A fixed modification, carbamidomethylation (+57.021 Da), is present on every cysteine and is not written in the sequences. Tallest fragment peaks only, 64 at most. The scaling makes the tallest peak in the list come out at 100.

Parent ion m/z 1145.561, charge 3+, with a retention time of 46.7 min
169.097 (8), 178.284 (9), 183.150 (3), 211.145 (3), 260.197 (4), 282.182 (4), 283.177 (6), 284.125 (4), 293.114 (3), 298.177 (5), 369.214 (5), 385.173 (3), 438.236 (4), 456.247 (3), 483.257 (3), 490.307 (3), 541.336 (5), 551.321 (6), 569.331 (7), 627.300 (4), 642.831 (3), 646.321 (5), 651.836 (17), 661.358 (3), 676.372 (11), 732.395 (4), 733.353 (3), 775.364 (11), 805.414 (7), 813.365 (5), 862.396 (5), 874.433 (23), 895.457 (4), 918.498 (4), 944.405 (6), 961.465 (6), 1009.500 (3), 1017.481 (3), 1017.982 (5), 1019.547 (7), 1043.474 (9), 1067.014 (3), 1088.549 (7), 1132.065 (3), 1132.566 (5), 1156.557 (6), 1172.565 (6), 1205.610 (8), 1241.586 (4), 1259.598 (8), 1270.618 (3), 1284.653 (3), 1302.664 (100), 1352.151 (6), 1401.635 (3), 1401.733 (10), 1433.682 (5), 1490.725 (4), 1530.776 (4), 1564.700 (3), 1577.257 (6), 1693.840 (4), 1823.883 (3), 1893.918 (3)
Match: APISSLYYNYSPGKAEYEVPGETIEGEMVLK, secure, 99%
PTMs: none | Elemental formula: C156H236N34O51S | Calculated monoisotopic mass: 3433.6639 Da | Matched intensity: 79% | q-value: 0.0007 | Residues whose order the peaks leave open: A1-P2, P12-K14, A15-E16, G21-E22, G26-E27, M28-V29, L30-K31
Peak assignments: b2 169.097 | PI-CO internal 183.150 | PI internal 211.145 | y2 260.197 | b3 282.182 | PGK internal 283.177 | PGE internal 284.125 | EY internal 293.114 | PIS internal 298.177 | b4 369.214 | PGET internal 385.173 | b5-H2O 438.236 | b5 456.247 | PGKAE internal 483.257 | y4 490.307 | a6 541.336 | b6-H2O 551.321 | b6 569.331 | PGETIE internal 627.300 | y12-H2O^2+ 642.831 | PGKAEY internal 646.321 | y12^2+ 651.836 | PISSLY internal 661.358 | y6 676.372 | b7 732.395 | y7 805.414 | b8 895.457 | y8 918.498 | b9 1009.500 | b18^2+ 1017.481 | b18^2+ M+1 1017.982 | y9 1019.547 | b19^2+ 1067.014 | y20^2+ 1088.549 | y21^2+ 1132.065 | y21^2+ M+1 1132.566 | b10 1172.565 | y11 1205.610 | b11-H2O 1241.586 | b11 1259.598 | y23^2+ 1270.618 | y12-H2O 1284.653 | y12 1302.664 | y24^2+ 1352.151 | y13 1401.733 | y25^2+ 1433.682 | y14 1530.776 | y28^2+ 1577.257 | y15 1693.840 | y17 1893.918

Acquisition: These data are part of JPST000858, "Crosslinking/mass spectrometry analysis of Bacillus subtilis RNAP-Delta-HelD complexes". Conditions of this sample: organism: Bacillus subtilis; material: purified RNA polymerase complex; genotype: RNAP from helD and rpoE (delta) deletion strain; treatment: HelD added; extract: SEC-enriched crosslinked peptides; fraction: SEC fraction 6. Digestion enzyme: trypsin. Instrument: Orbitrap Fusion Lumos.